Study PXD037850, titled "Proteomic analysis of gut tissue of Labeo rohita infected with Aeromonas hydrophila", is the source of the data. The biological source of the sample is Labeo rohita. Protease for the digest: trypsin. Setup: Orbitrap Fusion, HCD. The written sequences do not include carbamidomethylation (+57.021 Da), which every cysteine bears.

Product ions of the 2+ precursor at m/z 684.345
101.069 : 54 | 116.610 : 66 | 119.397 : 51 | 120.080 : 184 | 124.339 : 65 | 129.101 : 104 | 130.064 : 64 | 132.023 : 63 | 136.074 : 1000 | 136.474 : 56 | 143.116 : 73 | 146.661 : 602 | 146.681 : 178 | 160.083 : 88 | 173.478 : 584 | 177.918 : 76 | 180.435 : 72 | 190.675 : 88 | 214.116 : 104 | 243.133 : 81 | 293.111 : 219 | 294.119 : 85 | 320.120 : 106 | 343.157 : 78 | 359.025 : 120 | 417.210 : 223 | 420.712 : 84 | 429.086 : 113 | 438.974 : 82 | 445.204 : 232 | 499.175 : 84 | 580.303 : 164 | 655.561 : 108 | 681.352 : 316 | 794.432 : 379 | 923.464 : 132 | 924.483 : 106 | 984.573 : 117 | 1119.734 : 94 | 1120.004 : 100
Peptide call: [Gln->pyro-Glu]-QGLYELTATNFK, probable, 90%
Mods: cyclisation to pyroglutamate on the N-terminus
Formula: C63H94N14O20
Share of listed intensity explained: 40%
Cleavages seen: 4 of 11
Neutral mass: 1366.675 Da
Order taken from the database: Q1-Y4, A8-K12
Assigned peaks: 136.074 = imm Y | 794.432 = y7+ | 681.352 = y6+ | 445.204 = b4+ | 417.210 = a4+ | 120.080 = imm F | 580.303 = y5+ | 129.101 = y1-H2O+ | 101.069 = imm Q